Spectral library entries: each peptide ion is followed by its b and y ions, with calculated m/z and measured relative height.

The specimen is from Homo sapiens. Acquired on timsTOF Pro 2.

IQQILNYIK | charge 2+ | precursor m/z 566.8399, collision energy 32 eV
242.150 45 b2
260.197 28 y2
370.208 23 b3
423.260 50 y3
483.293 5 b4
537.303 100 y4
650.387 62 y5
710.420 11 b6
763.471 83 y6
873.483 16 b7
891.530 21 y7
1019.588 33 y8

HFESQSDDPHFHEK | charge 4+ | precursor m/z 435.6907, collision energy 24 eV
276.155 43 y2
285.135 36 b2
349.174 64 y5++
397.701 100 y6++
413.214 34 y3
414.177 30 b3
501.209 43 b4
512.728 37 y8++
556.244 58 y9++
560.283 23 y4
697.342 19 y5
794.394 55 y6

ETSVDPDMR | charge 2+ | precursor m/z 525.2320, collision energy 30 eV
231.098 22 b2
306.159 95 y2
318.130 21 b3
421.186 28 y3
518.239 100 y4
633.266 94 y5
732.334 69 y6
819.367 27 y7
920.414 21 y8

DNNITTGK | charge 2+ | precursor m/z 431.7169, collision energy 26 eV
204.134 29 y2
230.077 43 b2
305.182 20 y3
344.120 23 b3
406.230 96 y4
457.204 29 b4
519.314 24 y5
633.357 100 y6
716.321 45 b7
747.400 25 y7

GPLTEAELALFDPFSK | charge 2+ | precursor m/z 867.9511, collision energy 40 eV
234.145 44 y2
268.166 70 b3
369.213 61 b4
381.213 10 y3
478.266 100 y4
498.256 75 b5
569.293 58 b6
593.293 62 y5
698.336 52 b7
740.361 32 y6
811.420 10 b8
853.445 43 y7
882.457 55 b9
924.483 40 y8
995.541 10 b10
1037.567 10 y9
1166.609 25 y10

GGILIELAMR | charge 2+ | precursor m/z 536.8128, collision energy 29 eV
228.134 26 b3
341.218 61 b4
377.197 29 y3
490.281 50 y4
619.323 74 y5
732.407 100 y6
845.491 11 y7

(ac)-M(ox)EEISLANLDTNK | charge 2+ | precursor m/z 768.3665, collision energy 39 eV
261.156 5 y2
319.096 100 b2
362.203 11 y3
448.138 86 b3
477.230 34 y4
561.222 15 b4
590.314 15 y5
648.255 27 b5
704.357 23 y6
775.394 25 y7
888.479 13 y8
975.511 19 y9
1088.595 10 y10
1346.680 4 y12

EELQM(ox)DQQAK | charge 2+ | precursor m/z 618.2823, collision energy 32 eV
346.208 100 y3
474.267 40 y4
500.235 66 b4
589.294 26 y5
736.329 76 y6
977.472 44 y8

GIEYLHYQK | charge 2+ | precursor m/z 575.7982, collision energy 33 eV
275.171 33 y2
300.155 36 b3
438.235 41 y3
463.219 24 b4
575.294 100 y4
576.303 19 b5
688.378 97 y5
713.362 8 b6
851.441 43 y6
876.425 9 b7
980.484 39 y7

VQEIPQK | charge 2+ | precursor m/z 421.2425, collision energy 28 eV
228.134 25 b2
275.171 18 y2
357.177 22 b3
372.224 100 y3
470.261 4 b4
485.308 29 y4
614.351 36 y5
742.409 25 y6

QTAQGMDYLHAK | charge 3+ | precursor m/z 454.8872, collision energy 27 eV
218.150 43 y2
301.151 19 b3
316.182 44 y5++
355.209 100 y3
373.695 57 y6++
439.215 45 y7++
467.726 71 y8++
468.293 62 y4
486.231 31 b5
567.274 36 y10++
617.271 38 b6
631.356 34 y5
732.298 27 b7
746.383 37 y6
877.424 9 y7
934.445 27 y8

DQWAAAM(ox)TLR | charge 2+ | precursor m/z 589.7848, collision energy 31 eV
244.093 48 b2
288.203 33 y2
389.251 53 y3
430.172 20 b3
501.209 29 b4
536.286 31 y4
607.323 40 y5
678.360 100 y6
749.397 78 y7
935.477 59 y8
1063.535 7 y9

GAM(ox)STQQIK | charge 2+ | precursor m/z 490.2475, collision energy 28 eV
260.197 25 y2
276.101 24 b3
363.133 24 b4
388.255 22 y3
464.181 5 b5
516.314 42 y4
592.240 17 b6
617.362 65 y5
704.394 100 y6
720.298 22 b7
833.382 5 b8
851.429 20 y7

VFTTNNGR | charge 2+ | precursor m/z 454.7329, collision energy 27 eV
232.140 35 y2
346.183 23 y3
460.226 27 y4
561.274 19 y5
662.322 100 y6
734.347 15 b7
809.390 20 y7